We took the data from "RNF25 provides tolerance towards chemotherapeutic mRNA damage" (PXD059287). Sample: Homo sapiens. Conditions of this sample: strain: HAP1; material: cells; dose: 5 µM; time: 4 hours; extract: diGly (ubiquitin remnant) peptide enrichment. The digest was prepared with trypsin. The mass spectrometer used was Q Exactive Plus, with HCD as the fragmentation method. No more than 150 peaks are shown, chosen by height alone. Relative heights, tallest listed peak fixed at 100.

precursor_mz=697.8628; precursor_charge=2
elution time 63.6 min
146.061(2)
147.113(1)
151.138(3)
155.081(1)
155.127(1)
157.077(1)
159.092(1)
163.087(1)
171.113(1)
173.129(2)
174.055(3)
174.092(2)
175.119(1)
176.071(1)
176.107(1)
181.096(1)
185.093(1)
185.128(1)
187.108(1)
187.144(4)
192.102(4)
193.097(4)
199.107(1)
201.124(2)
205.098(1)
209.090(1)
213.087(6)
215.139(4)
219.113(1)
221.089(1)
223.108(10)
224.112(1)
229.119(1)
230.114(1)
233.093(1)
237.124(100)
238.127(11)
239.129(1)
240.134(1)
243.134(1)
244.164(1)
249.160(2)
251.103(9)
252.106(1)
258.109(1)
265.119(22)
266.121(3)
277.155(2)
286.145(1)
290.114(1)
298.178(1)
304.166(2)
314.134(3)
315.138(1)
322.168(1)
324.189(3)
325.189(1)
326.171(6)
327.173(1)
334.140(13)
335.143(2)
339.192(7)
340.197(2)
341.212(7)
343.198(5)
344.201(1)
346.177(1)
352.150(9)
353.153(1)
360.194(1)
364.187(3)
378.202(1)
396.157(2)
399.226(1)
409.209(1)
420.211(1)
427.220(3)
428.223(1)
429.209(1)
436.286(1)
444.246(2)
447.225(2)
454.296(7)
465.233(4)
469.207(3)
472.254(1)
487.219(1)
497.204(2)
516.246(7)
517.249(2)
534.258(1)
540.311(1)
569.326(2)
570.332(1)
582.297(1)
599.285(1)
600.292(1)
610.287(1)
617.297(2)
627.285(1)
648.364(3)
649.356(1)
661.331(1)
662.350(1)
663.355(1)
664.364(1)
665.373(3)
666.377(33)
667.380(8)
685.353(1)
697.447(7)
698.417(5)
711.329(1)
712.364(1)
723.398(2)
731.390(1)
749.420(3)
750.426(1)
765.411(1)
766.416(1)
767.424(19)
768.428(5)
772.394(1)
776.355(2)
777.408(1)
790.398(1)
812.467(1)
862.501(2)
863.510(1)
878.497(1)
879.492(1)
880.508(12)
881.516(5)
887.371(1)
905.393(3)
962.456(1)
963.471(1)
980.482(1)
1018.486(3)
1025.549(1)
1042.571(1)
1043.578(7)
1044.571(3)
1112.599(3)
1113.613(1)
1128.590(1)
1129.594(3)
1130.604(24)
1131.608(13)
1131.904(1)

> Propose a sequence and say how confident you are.
- TYSYLTPDLWK(+8) | 99%

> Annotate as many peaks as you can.
237.124,a2
666.377,y5
1130.604,y9
265.119,b2
767.424,y6
1131.608,y9 M+1
334.140,b3-18
880.508,y7
238.127,a2 M+1
223.108,internal-YS-28
251.103,internal-YS
352.150,b3
667.380,y5 M+1
1043.578,y8
454.296,y3
341.212,y2
326.171,internal-PDL
213.087,internal-PD
768.428,y6 M+1
881.516,y7 M+1
215.139,internal-LT
187.144,internal-LT-28
427.220,internal-LTPD
324.189,y2-17
648.364,y5-18
1112.599,y9-18
364.187,internal-SYL
266.121,b2 M+1
749.420,y6-18
862.501,y7-18
497.204,b4-18
335.143,b3-18 M+1
201.124,internal-DL-28
249.160,internal-YL-28
569.326,y4
277.155,internal-YL
229.119,internal-DL
346.177,internal-SYL-18
1113.613,y9-18 M+1
233.093,internal-YS-18
252.106,internal-YS M+1
325.189,y2-17 M+1
353.153,b3 M+1
610.287,b5-18
224.112,internal-YS-28 M+1
239.129,a2 M+2
1025.549,y8-18
570.332,y4 M+1
155.127,y1
711.329,b6-18
185.093,internal-PD-28
750.426,y6-18 M+1
327.173,internal-PDL M+1
436.286,y3-18
863.510,y7-18 M+1
428.223,internal-LTPD M+1
649.356,y5-17
159.092,W immonium

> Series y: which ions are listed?
y1, y2, y3, y4, y5, y6, y7, y8 and y9.

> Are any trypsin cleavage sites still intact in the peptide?
Missed cleavages: none.